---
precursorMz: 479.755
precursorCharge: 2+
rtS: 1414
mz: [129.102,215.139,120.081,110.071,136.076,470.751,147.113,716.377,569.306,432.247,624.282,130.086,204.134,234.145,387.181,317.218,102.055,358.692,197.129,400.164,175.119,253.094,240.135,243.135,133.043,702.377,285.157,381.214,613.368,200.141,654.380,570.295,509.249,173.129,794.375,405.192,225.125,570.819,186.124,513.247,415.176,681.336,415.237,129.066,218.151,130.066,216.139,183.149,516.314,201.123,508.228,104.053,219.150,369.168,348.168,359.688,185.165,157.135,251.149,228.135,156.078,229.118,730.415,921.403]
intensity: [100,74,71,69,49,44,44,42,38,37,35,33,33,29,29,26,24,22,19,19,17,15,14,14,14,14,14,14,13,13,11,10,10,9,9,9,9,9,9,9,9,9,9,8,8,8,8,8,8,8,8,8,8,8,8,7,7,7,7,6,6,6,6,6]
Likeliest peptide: ELFHDLGK
Match confidence: firm
Alternative assignments: nothing close
Explained intensity: 65%
Ions assigned:
| m/z | ion |
|---|---|
| 102.055 | a1 |
| 110.071 | immonium H |
| 120.081 | immonium F |
| 129.102 | y1-H2O |
| 130.086 | y1-NH3 |
| 147.113 | y1 |
| 186.124 | y2-H2O |
| 201.123 | internal DL-CO |
| 204.134 | y2 |
| 215.139 | a2 |
| 225.125 | b2-H2O |
| 229.118 | internal DL |
| 243.135 | b2 |
| 253.094 | internal HD |
| 285.157 | y5 2+ |
| 317.218 | y3 |
| 358.692 | y6 2+ |
| 400.164 | internal FHD |
| 415.237 | y7 2+ |
| 432.247 | y4 |
| 470.751 | prec-H2O 2+ |
| 509.249 | b4-H2O |
| 513.247 | internal LFHD |
| 569.306 | y5 |
| 624.282 | b5-H2O |
| 716.377 | y6 |

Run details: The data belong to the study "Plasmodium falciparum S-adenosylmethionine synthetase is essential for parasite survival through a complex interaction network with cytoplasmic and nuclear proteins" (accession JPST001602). Sample details: organism: Plasmodium falciparum; strain: NF54; extract: streptavidin pull-down of biotinylated proteins; method: nanoLC-MS/MS Orbitrap Exploris 480 DDA positive mode. Proteolytic enzyme: trypsin. Ions fragmented via HCD.